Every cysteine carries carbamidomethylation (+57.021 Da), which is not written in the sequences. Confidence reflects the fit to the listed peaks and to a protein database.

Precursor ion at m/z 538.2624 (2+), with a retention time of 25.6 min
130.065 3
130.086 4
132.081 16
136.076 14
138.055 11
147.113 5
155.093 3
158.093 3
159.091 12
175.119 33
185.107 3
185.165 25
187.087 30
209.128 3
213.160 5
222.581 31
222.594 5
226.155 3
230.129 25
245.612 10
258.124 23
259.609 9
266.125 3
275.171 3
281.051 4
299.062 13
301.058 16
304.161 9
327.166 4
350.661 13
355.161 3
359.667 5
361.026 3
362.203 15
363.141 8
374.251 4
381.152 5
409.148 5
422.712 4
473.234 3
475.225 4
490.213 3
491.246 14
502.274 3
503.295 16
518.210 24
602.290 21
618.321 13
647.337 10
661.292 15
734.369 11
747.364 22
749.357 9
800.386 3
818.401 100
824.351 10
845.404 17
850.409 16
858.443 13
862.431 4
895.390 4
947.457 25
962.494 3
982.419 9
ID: AWAEDEAKR
Est. probability: 99%
Other contenders: none
Formula: C46H70N14O16; Theoretical neutral mass: 1074.5094 Da; Precursor mass error: +0.8 ppm; Bond coverage: 6 of 8
Assigned peaks: 175.119 (y(1)+), 374.251 (y(3)+), 503.295 (y(4)+), 618.321 (y(5)+), 747.364 (y(6)+), 818.401 (y(7)+), 258.124 (b(2)+), 158.093 (y(1)-NH3+), 800.386 (y(7)-H2O+), 230.129 (a(2)+), 159.091 (W immonium)
Probable second peptide in the scan: LVQSGVESGAK, 2+, precursor 537.79. Ions: 147.113 (y(1)+), 213.160 (b(2)+), 275.171 (y(3)+), 362.203 (y(4)+), 491.246 (y(5)+), 647.337 (y(7)+), 734.369 (y(8)+), 862.431 (y(9)+)

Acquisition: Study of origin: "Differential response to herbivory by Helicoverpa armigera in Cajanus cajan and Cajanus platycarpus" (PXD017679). Derived from Cajanus cajan. Leaf protein extraction, FASP digestion with trypsin, C18 stage-tip cleanup, LC-MS/MS on Q Exactive HF. Conditions of this sample: material: leaf. The digesting enzyme was trypsin. MS used: Q Exactive HF.